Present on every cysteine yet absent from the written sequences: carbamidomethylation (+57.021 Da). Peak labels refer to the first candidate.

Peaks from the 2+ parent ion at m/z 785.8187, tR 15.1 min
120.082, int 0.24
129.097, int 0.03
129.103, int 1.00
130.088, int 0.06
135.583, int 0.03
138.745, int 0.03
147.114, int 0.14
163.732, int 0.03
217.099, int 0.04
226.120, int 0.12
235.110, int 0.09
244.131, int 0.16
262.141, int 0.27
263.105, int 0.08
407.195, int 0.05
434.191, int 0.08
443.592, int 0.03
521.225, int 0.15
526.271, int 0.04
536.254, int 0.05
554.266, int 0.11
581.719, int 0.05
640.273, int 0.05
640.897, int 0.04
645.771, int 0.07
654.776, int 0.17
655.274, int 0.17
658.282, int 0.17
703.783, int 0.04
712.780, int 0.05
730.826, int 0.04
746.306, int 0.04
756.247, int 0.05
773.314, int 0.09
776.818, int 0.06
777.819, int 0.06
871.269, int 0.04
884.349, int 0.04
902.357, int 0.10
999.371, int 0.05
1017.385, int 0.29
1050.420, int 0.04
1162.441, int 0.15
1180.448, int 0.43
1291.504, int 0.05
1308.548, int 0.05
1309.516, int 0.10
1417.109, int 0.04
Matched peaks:
120.082 F immonium
129.103 y1-18
130.088 y1-17
147.114 y1
235.110 a2
244.131 y2-18
262.141 y2
263.105 b2
407.195 internal-DKY
434.191 y4
521.225 y5
526.271 a4
536.254 b4-18
554.266 b4
581.719 y10-18^2
640.273 y6-18
645.771 y11-18^2
654.776 y11^2
655.274 y11^2 13C
658.282 y6
703.783 y12-17^2
773.314 y7
776.818 p-18^2
884.349 y8-18
902.357 y8
999.371 y9-18
1017.385 y9
1050.420 b8
1162.441 y10-18
1180.448 y10
1291.504 b11-18
1308.548 y11
1309.516 b11
First choice: FDKYDEDHSGDDK - confident
Mods: none
Elemental formula: C66H91N17O28
Mass error: +0.6 ppm
Intensity explained: 87%
Bonds covered: 10 of 12
Precursor neutral mass: 1569.623 Da
Cleavage: one end was not made by the enzyme
Stretches of unproven order: F1-D2, G10-D11

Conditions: Digestion enzyme: trypsin. The mass spectrometer used was Orbitrap Exploris 480, with HCD as the fragmentation method.